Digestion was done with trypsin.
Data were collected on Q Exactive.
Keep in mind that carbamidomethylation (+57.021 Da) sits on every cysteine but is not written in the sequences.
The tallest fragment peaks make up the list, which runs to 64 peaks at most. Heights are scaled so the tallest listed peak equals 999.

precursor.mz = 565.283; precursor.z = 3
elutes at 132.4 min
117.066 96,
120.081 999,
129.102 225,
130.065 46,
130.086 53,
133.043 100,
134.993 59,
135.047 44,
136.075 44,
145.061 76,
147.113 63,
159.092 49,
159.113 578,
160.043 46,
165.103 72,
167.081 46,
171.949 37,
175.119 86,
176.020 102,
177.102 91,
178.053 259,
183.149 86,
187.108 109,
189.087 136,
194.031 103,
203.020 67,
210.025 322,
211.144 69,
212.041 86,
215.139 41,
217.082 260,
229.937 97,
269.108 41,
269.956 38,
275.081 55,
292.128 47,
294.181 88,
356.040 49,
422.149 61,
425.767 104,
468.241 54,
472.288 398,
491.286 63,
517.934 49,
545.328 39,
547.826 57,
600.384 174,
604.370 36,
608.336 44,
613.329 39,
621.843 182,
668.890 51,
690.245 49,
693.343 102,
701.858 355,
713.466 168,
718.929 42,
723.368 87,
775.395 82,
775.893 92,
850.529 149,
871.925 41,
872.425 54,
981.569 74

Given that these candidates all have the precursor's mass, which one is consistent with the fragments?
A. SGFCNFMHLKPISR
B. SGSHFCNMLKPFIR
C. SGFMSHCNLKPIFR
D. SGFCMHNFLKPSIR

Final answer: A, SGFCNFMHLKPISR. Matched b and y ion counts: 13 for A, 3 for B, 5 for C and 9 for D.

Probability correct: 99%
Peak assignments: a2 at 117.066, imm F at 120.081, imm C(cam) at 133.043, b2 at 145.061, y1 at 175.119, internal PI-CO at 183.149, internal PI at 211.144, internal MH at 269.108, internal CN at 275.081, b3 at 292.128, internal FCN at 422.149, y7++ at 425.767, y11+++ at 468.241, y4 at 472.288, y8++ at 491.286, y5 at 600.384, y10-NH3++ at 613.329, y10++ at 621.843, y11-NH3++ at 693.343, y11++ at 701.858, y6 at 713.466, y12++ at 775.395, y12++ isotope at 775.893, y7 at 850.529, y8 at 981.569